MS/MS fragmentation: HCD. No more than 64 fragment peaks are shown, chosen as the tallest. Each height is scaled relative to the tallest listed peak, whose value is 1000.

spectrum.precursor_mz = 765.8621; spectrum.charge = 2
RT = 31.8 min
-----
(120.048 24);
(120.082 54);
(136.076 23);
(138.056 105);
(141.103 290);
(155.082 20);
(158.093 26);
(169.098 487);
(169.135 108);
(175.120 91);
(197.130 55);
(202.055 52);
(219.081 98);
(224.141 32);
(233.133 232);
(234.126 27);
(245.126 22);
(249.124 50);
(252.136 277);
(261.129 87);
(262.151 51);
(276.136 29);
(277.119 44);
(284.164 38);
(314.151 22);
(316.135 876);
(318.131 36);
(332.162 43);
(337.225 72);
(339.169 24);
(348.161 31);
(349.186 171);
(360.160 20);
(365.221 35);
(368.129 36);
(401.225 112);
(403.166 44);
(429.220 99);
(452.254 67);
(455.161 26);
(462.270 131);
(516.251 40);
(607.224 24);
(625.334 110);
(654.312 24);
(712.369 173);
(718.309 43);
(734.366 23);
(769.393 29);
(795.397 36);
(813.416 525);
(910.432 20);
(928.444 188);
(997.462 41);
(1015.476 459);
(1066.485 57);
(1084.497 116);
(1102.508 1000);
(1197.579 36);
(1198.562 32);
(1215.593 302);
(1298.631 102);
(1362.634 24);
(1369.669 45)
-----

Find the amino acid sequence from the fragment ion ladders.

The precursor at m/z 765.8621, charge 2+, has a neutral mass of 1529.710 Da.

y series read C-terminus first; origin at water plus a proton (19.018):
y1 175.120: +156.102 = R
y2 262.151: +87.031 = S
y3 349.186: +87.035 = S
y4 462.270: +113.084 = L/I
y5 625.334: +163.064 = Y
y6 712.369: +87.035 = S
y7 813.416: +101.047 = T
y8 928.444: +115.028 = D
y9 1015.476: +87.032 = S
y10 1102.508: +87.032 = S
y11 1215.593: +113.085 = L/I
y12 1362.634: +147.041 = M(+15.99)
From the last y ion up to MH+: 168.08 = a gap, perhaps A + P

For the b series, read from the N-terminus and start from a proton (1.007):
b2 169.098: +168.091 = a gap, perhaps A + P
b3 316.135: +147.037 = M(+15.99)
b4 429.220: +113.085 = L/I
b5 516.251: +87.031 = S
b7 718.309: +202.058 = a gap, perhaps A + M, or D + S

So far the sequence reads [168.091]M(ox)LSSDTSYLSSR, with masses in place of the unread parts. L stands for leucine or isoleucine, which have the same mass.

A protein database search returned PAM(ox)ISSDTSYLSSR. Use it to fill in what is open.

168.091: PA, 168.090 by calculation
Calculated mass 1529.703 Da; observed 1529.710 Da.

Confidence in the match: 0.99
Peak annotations:
immonium Y: 136.08
a2: 141.10
y1-NH3: 158.09
b2: 169.10
y1: 175.12
AM(ox) internal: 219.08
M(ox)I-CO internal: 233.13
y2-NH3: 245.13
b3-CH4SO: 252.14
M(ox)I internal: 261.13
y2: 262.15
b3: 316.14
y3-NH3: 332.16
M(ox)IS internal: 348.16
y3: 349.19
b4-CH4SO: 365.22
a4: 401.23
b4: 429.22
b5-CH4SO: 452.25
y4: 462.27
b5: 516.25
y5: 625.33
b7-CH4SO: 654.31
y6: 712.37
b7: 718.31
y7: 813.42
y8-H2O: 910.43
y8: 928.44
y9-H2O: 997.46
y9: 1015.48
y10-H2O: 1084.50
y10: 1102.51
y11-H2O: 1197.58
y11-NH3: 1198.56
y11: 1215.59
y12-CH4SO: 1298.63
y12: 1362.63
y13-CH4SO: 1369.67